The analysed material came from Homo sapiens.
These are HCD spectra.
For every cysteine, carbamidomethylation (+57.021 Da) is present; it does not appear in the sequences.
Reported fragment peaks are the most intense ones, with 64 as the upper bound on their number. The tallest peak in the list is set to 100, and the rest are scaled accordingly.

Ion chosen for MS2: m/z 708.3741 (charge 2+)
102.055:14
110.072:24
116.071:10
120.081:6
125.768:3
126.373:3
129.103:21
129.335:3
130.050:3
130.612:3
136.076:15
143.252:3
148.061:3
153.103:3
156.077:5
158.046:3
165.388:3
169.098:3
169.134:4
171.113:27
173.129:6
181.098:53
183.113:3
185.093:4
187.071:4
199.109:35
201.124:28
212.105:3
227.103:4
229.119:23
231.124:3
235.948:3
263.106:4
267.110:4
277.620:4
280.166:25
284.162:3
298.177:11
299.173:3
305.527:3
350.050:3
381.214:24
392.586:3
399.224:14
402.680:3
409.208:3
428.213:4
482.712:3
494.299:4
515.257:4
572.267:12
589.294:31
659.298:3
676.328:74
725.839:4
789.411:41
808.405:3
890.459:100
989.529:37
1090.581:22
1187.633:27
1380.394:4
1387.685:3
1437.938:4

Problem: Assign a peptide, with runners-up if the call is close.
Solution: VEPTVTISPSRTE
Confidence: 99%

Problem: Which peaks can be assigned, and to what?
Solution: y1 (148.06); y5 (589.29); y6 (676.33); y7 (789.41); y8 (890.46); y9 (989.53); y10 (1090.58); y11 (1187.63); b2 (229.12); y1-18 (130.05); y5-17 (572.27); y6-17 (659.30); b4-18 (409.21); a2 (201.12); a3 (298.18); int(PT-28) (171.11); int(PT-18) (181.10); int(SP) (185.09); int(PT) (199.11); int(EP) (227.10); int(PTVT) (399.22); imm. E (102.06)

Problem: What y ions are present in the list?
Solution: y1, y5, y6, y7, y8, y9, y10 and y11.

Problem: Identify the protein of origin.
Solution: HLA class II histocompatibility antigen, DQ beta 1 chain (HLA-DQB1, P01920), residues 127 to 139; number of other genes with the same peptide: 1.

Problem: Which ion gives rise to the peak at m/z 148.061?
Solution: At m/z 148.061: y1, corresponding to the last residue (E), charge 1+.

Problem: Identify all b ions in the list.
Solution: b2.